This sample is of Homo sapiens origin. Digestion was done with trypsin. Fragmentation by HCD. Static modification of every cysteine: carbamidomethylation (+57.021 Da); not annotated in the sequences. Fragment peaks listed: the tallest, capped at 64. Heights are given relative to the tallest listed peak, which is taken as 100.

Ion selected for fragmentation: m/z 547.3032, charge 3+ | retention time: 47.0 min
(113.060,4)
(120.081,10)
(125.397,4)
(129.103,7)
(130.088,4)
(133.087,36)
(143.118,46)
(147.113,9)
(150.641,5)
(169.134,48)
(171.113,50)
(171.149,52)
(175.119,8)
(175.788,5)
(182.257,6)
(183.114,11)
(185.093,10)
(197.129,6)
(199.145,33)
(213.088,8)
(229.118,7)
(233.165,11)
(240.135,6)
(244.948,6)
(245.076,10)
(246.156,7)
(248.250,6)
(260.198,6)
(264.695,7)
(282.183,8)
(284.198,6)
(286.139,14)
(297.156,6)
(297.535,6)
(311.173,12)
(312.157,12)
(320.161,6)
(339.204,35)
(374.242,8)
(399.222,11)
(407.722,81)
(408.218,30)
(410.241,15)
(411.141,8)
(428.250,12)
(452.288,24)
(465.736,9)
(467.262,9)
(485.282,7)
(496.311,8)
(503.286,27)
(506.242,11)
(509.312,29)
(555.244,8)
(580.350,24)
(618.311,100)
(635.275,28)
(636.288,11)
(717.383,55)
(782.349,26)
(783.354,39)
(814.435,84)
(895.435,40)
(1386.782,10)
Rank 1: LGASVIGIDPVDENIK, high
Modified residues: none
Molecular formula: C72H122N18O25
Share of listed intensity explained: 54%
Organism: Homo sapiens
Measured neutral mass: 1638.888 Da
Order not fixed by the main ion series: L1-G2, A3-V5, I6-D9
Interpreted peaks: y1-H2O (129.103) | y1-NH3 (130.088) | a2 (143.118) | y1 (147.113) | internal PV-CO (169.134) | b2 (171.113) | internal DP-CO (185.093) | internal PV (197.129) | internal DP (213.088) | internal ID (229.118) | internal DE (245.076) | y2 (260.198) | internal IGI (284.198) | internal GID (286.139) | b4-H2O (311.173) | internal DPV (312.157) | y3 (374.242) | y7++ (407.722) | b5-H2O (410.241) | b5 (428.250) | y4 (503.286) | internal PVDEN (555.244) | b7-H2O (580.350) | y5 (618.311) | y6 (717.383) | y7 (814.435)